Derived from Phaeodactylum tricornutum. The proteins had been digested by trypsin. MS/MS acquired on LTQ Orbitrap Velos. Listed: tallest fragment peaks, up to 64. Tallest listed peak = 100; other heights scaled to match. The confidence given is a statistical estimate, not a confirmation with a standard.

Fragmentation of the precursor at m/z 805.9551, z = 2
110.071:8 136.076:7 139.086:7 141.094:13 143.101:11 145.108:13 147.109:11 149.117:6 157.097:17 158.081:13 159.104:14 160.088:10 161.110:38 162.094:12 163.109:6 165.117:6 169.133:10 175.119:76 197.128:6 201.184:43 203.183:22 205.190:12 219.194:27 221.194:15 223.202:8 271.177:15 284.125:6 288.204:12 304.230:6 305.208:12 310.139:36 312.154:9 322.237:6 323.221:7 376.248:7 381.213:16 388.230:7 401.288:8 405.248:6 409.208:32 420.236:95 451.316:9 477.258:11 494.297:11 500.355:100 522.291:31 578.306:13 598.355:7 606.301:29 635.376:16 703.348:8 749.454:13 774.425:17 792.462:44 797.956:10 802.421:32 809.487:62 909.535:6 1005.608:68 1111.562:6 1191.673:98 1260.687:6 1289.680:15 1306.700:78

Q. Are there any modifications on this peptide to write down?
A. Reportable modification: yes; an iTRAQ 8-plex tag on the N-terminus and deamidation on N1.

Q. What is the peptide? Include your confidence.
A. [+304.2054]-N[+0.9840]GEPVPPDVIIR
Estimated confidence: almost certain

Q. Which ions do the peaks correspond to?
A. internal PV-CO at 169.133 | y1 at 175.119 | internal PV at 197.128 | y2-NH3 at 271.177 | internal GEP at 284.125 | y2 at 288.204 | internal PPD at 310.139 | internal PDV at 312.154 | y3 at 401.288 | y7²⁺ at 405.248 | internal VPPD at 409.208 | b1 at 420.236 | b2 at 477.258 | y9-H2O²⁺ at 494.297 | y4 at 500.355 | internal PPDVI at 522.291 | a3 at 578.306 | y5-NH3 at 598.355 | b3 at 606.301 | internal PPDVII at 635.376 | b4 at 703.348 | a5 at 774.425 | y7-NH3 at 792.462 | b5 at 802.421 | y7 at 809.487 | y9 at 1005.608 | b8 at 1111.562 | y11 at 1191.673 | b10-NH3 at 1306.700

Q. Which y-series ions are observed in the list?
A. y1, y2, y3, y4, y7, y9 and y11.

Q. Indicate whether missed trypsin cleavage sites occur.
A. No missed cleavages.

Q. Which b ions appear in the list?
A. b1, b2, b3, b4, b5 and b8.

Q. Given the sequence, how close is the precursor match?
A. Compared with the calculated m/z (805.9564), the error amounts to -1.6 ppm.